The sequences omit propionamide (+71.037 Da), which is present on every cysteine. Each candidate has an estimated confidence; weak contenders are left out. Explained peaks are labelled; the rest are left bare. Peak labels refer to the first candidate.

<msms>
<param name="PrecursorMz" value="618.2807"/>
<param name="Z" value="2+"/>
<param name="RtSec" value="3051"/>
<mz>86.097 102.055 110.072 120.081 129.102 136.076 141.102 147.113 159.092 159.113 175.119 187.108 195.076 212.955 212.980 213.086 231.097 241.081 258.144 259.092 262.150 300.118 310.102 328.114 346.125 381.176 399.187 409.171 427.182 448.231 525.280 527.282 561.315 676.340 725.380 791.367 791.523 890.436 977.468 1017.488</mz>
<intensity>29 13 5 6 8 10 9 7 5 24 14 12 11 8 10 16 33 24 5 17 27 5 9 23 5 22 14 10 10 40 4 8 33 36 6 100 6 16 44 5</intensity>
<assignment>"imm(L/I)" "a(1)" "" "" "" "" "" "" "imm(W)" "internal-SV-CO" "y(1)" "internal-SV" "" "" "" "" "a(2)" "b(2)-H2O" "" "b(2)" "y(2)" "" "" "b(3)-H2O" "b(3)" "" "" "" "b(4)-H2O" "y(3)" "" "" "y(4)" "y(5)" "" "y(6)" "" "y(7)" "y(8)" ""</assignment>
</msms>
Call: EESVDDIWSR (confidence 0.99)
Formula: C52H78N14O21
Explained intensity: 73%
Bonds covered: 8 of 9
Protein: Glutamyl aminopeptidase (ENPEP, Q32LQ0)
Taxon: Bos taurus
Neutral mass: 1234.547 Da
Residues the ladder does not order: none

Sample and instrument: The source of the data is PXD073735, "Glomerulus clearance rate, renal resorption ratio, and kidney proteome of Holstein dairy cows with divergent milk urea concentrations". The origin of the sample is Bos taurus. The protease here was trypsin. Acquisition was done on Q Exactive HF.